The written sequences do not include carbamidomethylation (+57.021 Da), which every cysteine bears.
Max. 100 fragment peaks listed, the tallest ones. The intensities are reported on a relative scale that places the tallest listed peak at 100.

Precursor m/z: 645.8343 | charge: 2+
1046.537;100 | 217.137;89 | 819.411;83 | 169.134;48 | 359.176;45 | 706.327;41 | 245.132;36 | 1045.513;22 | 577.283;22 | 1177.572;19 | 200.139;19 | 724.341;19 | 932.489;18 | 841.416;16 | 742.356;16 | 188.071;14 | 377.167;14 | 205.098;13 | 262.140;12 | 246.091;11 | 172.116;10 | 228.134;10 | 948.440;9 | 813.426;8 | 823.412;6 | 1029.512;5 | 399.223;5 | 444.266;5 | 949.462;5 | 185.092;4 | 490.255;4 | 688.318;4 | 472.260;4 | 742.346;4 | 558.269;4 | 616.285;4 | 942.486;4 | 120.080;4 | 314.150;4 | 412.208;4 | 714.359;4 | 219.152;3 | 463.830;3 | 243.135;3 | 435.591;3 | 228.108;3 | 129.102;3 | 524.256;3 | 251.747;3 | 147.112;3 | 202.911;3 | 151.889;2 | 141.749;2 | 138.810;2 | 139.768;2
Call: LMNILESLDDK
Certainty: very high
Theoretical neutral mass: 1289.6537 Da
Mass error: +0.3 ppm
Backbone bonds with an ion: 10 of 10
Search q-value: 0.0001
Protein match: Telomerase-binding protein EST1A isoform X1 (LOC113506987, A0A7E5WZL5)
Ion assignments: {"147.112": "y_1", "262.140": "y_2", "377.167": "y_3", "490.255": "y_4", "577.283": "y_5", "706.327": "y_6", "819.411": "y_7", "932.489": "y_8", "1046.537": "y_9", "1177.572": "y_10", "245.132": "b_2", "359.176": "b_3", "472.260": "b_4", "129.102": "y_1-H2O", "688.318": "y_6-H2O", "217.137": "a_2", "444.266": "a_4", "200.139": "internal NI-CO", "228.134": "internal NI", "243.135": "internal LE", "246.091": "internal MN"}

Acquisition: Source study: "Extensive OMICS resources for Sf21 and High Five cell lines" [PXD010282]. The study covers Spodoptera frugiperda and Trichoplusia ni. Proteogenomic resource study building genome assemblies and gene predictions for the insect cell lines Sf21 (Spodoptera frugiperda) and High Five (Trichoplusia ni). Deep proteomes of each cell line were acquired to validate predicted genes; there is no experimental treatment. Conditions of this sample: strain: High Five; material: cells; extract: tryptic peptides, high pH reversed-phase prefractionated; method: MaxQuant Andromeda peak list, HCD FTMS. The proteins were cleaved with trypsin. Note that fragments of known charge are reported as if singly charged.